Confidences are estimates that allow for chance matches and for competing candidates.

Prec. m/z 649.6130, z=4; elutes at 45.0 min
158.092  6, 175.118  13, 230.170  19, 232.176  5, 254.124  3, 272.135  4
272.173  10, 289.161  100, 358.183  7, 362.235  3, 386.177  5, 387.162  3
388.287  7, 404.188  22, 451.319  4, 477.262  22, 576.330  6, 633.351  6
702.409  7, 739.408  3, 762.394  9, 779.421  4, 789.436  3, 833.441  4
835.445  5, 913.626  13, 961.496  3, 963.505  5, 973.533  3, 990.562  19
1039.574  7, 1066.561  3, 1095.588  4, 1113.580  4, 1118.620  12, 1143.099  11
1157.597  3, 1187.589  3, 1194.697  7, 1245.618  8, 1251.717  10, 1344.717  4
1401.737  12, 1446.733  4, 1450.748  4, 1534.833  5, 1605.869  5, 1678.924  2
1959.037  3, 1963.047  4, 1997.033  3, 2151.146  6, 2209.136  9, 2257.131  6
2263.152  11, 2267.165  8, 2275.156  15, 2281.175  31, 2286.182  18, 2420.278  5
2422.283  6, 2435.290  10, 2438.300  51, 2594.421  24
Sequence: (+304.21)-GDVGEK(+304.21)GPEGAPGK(+304.21)DGGR (high)
Elemental formula: C92[13C]21H186N26[15N]6O36
Mass error: -0.2 ppm
Bond coverage: 13 of 17
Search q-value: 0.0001
From protein: Collagen alpha-1(II) chain (Col2a1, P28481)
Location: 768-785
Measured neutral mass: 2594.423 Da
Residues the ladder does not order: P8-E9, P12-K14
Fragment assignments:
158.092  y1-NH3+
175.118  y1+
272.135  y3-NH3+
289.161  y3+
362.235  b1+
386.177  y4-H2O+
387.162  y4-NH3+
404.188  y4+
477.262  b2+
576.330  b3+
633.351  b4+
702.409  internal PGK(+304.21)D
739.408  b9++
762.394  b5+
973.533  y7-NH3+
990.562  y7+
1118.620  y9+
1194.697  b6+
1251.717  b7+
1344.717  y11+
1401.737  y12+
1534.833  b10+
1605.869  b11+

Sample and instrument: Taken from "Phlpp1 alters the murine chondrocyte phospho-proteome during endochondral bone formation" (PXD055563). The origin of the sample is Mus musculus. The sample: material: chondrocytes; extract: total protein (unenriched); fraction: 12. The proteins were cleaved with trypsin. MS instrument: Orbitrap Fusion Lumos.